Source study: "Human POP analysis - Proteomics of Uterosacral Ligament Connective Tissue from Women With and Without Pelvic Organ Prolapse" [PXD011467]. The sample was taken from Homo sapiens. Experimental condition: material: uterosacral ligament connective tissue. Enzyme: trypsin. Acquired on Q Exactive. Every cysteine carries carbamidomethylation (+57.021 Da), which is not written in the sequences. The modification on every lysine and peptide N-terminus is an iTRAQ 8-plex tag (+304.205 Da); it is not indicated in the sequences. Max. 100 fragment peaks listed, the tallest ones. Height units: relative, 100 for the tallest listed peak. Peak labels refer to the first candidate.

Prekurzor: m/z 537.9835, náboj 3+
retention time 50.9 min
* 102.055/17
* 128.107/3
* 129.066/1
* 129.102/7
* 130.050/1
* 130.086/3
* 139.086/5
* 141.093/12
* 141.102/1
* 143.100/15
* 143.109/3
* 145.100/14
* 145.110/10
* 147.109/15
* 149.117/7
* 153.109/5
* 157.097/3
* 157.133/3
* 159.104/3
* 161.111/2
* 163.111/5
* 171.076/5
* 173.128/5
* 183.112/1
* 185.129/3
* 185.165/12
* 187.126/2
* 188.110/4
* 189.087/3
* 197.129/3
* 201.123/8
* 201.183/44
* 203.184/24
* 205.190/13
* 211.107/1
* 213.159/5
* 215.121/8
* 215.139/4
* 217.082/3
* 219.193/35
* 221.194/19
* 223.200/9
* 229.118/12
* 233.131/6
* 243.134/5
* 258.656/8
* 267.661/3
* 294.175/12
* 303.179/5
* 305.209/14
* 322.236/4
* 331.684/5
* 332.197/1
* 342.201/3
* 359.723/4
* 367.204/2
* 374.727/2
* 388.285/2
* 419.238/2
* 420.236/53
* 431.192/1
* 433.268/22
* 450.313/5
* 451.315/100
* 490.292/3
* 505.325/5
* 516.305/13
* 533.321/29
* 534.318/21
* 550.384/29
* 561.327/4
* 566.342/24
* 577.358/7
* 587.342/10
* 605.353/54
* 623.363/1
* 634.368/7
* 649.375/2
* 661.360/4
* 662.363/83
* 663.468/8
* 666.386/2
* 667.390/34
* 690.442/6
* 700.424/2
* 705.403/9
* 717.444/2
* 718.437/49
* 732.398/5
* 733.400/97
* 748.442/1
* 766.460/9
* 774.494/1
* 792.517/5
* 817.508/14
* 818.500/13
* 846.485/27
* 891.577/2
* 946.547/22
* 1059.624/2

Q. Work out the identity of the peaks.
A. y1 (451.315) | y2 (566.342) | y3 (667.390) | y4 (766.460) | b1 (420.236) | b2 (533.321) | b3 (662.363) | b4 (733.400) | b5 (846.485) | y3-H2O (649.375) | y4-H2O (748.442) | y4-H2O^2 (374.727) | a2 (505.325) | a3 (634.368) | a4 (705.403) | imm E (102.055) | intact tag (305.209)

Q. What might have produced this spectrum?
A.
* DLEALVTDK 0.99

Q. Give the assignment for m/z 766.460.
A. m/z 766.460 is y4: the last 4 residues (VTDK), charge 1+.

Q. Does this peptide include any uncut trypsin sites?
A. Zero missed sites.

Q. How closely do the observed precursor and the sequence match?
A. The calculated m/z is 537.9853, so the error is -3.3 ppm.